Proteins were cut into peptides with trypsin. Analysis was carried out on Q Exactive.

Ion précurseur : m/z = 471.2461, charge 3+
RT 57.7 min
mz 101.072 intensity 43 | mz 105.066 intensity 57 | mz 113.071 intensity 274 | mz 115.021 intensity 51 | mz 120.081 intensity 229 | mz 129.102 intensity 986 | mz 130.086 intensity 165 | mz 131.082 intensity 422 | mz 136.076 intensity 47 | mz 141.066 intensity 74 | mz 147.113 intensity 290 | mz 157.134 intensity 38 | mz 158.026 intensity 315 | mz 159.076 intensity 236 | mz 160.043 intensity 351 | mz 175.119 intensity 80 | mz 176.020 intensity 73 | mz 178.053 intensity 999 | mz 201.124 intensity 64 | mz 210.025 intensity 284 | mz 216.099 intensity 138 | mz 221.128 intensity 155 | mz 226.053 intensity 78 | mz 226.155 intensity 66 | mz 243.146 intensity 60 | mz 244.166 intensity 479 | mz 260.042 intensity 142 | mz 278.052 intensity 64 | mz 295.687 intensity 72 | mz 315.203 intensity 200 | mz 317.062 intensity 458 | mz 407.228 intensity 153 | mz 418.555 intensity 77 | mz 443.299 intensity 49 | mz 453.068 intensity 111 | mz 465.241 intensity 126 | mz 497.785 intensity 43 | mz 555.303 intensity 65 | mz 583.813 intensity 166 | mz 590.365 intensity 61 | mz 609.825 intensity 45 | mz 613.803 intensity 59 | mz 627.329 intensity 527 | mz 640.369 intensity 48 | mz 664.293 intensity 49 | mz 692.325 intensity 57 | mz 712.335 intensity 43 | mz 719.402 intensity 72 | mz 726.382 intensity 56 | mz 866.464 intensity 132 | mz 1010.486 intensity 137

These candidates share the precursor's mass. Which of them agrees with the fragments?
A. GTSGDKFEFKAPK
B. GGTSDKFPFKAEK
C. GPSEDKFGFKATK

Option A: GTSGDKFEFKAPK.

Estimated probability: 99%
Labelled peaks: 147.113 y1 +K | 244.166 y2 +P | 315.203 y3 +A | 443.299 y4 +K | 590.365 y5 +F | 295.687 y5 2+ | 719.402 y6 +E | 866.464 y7 +F | 497.785 y8 2+ +K | 555.303 y9 2+ +D | 583.813 y10 2+ +G | 627.329 y11 2+ +S | 418.555 y11 3+ | 159.076 b2 +GT | 129.102 y1-H2O | 130.086 y1-NH3 | 226.155 y2-H2O | 141.066 b2-H2O | 131.082 a2 | 465.241 parent-H2O 3+ | 120.081 immonium F